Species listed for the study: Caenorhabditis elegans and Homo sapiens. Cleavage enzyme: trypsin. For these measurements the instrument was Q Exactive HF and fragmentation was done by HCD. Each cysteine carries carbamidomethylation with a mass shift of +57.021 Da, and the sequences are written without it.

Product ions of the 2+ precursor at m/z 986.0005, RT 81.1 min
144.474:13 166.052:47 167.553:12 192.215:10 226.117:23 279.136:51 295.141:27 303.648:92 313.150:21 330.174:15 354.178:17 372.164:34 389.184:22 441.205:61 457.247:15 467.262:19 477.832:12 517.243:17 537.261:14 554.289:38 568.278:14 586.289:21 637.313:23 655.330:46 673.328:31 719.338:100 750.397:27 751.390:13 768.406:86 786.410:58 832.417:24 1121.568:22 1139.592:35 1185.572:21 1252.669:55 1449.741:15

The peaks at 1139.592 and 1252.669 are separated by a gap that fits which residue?
A gap of 113.077 fits leucine or isoleucine (L/I), residue mass 113.084.

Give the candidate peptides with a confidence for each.
1. FSHLTSLPQQLPSQQLM[+15.9949] (confidence 99%)

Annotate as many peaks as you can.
{"y1": 166.052, "int. PQ": 226.117, "y2": 279.136, "int. PSQ-H2O": 295.141, "int. PSQ": 313.150, "int. PQQ": 354.178, "b3": 372.164, "y3-H2O": 389.184, "int. PSQQ": 441.205, "int. LPQQ": 467.262, "y4-H2O": 517.243, "int. PSQQL": 554.289, "b5-H2O": 568.278, "b5": 586.289, "b6": 673.328, "y6": 719.338, "b7-H2O": 768.406, "b7": 786.410, "y7": 832.417, "b10-H2O": 1121.568, "b10": 1139.592, "y10": 1185.572, "b11": 1252.669}

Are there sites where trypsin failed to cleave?
Missed cleavages: none.

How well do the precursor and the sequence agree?
By calculation the m/z is 986.0039, which means an error of -3.4 ppm.

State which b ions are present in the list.
b3, b5, b6, b7, b10 and b11.